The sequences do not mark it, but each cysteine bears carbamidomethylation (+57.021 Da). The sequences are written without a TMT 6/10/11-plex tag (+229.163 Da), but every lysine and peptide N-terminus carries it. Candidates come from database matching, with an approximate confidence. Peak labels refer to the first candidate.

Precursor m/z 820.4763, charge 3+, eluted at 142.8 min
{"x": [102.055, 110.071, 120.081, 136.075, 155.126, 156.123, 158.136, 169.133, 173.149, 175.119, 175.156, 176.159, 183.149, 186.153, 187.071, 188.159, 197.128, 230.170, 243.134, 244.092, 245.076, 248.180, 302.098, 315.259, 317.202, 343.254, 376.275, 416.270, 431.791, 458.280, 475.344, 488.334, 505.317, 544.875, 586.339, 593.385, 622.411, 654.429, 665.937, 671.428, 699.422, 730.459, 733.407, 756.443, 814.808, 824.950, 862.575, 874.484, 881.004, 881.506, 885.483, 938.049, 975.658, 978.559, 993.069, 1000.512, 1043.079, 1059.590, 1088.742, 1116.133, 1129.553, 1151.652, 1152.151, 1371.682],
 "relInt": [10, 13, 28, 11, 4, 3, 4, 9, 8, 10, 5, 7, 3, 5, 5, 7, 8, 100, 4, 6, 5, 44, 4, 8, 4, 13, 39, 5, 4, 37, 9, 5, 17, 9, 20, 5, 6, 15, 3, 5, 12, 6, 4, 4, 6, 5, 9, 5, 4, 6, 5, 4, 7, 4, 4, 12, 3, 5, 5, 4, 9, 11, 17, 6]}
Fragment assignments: 376.28 y1; 505.32 y2; 862.58 y3; 431.79 y3^2; 975.66 y4; 488.33 y4^2; 1088.74 y5; 544.88 y5^2; 665.94 y7^2; 730.46 y8^2; 881.00 y11^2; 343.25 b1; 458.28 b2; 586.34 b3; 699.42 b4; 756.44 b5; 885.48 b6; 1000.51 b7; 1129.55 b8; 1371.68 b10; 993.07 y13-NH3^2; 315.26 a1; 671.43 a4; 814.81 precursor-NH3^3; 302.10 int(GED); 102.06 immonium E; 230.17 tag ion; 881.51 y11^2 isotope
Rank 1: LDQIGEDELELLKEK, probability 99%
Elemental formula: C101[13C]12H190N21[15N]3O35; Calculated monoisotopic mass: 2458.4139 Da; Precursor mass error: -2.8 ppm; Backbone bonds with an ion: 13 of 14; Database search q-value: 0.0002; Observed mass: 2458.407 Da

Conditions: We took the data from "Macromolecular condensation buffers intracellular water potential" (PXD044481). In terms of species, the sample is from Mus musculus. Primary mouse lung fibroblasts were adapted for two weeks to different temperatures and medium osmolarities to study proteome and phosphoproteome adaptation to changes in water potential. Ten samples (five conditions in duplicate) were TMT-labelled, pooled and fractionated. Experimental condition: material: primary lung fibroblasts; tmt channels: control, hypoosmotic, hyperosmotic, low temperature, high temperature (duplicates) mixed in one run. For digestion, trypsin was used. Setup: Q Exactive, HCD.